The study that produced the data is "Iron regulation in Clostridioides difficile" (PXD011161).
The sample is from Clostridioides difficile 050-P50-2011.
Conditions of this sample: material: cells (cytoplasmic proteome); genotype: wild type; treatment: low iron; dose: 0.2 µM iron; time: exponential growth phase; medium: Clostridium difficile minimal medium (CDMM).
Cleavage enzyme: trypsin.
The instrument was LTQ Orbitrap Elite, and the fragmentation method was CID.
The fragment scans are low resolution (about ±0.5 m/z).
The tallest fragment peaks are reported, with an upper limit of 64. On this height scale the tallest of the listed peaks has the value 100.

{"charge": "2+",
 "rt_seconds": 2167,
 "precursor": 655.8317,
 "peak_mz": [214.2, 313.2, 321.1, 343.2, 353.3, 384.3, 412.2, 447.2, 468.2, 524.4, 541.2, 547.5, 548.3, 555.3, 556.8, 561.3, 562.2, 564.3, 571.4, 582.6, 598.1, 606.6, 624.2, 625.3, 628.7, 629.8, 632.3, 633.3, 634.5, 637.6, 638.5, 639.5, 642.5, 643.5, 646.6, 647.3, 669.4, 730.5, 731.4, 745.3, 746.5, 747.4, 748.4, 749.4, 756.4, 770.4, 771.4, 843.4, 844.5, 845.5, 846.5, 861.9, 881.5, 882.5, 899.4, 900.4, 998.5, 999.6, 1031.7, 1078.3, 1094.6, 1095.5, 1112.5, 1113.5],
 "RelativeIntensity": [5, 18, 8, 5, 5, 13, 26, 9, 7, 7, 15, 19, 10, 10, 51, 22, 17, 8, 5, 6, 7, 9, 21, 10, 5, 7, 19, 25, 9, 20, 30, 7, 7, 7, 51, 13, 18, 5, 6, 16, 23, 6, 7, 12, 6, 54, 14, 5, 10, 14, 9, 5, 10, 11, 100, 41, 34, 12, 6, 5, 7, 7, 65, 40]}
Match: VVNVETNSFSSK - 0.99
Molecular formula: C56H91N15O21 | Bond coverage: 8 of 11 | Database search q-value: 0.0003 | Measured neutral mass: 1309.649 Da | Stretches of unproven order: S10-K12
Ions assigned: 899.4 (y8) | 1112.5 (y10) | 770.4 (y7) | 556.8 (y10++) | 646.6 (precursor-H2O++) | 900.4 (y8 iso1) | 1113.5 (y10 iso1) | 998.5 (y9) | 412.2 (b4) | 669.4 (y6) | 313.2 (b3) | 541.2 (b5) | 771.4 (y7 iso1) | 384.3 (a4) | 999.6 (y9 iso1) | 882.5 (y8-NH3) | 555.3 (y5) | 881.5 (y8-H2O) | 321.1 (y3) | 524.4 (b5-NH3) | 1095.5 (y10-NH3) | 468.2 (y4) | 1094.6 (y10-H2O) | 642.5 (b6) | 756.4 (b7) | 843.4 (b8)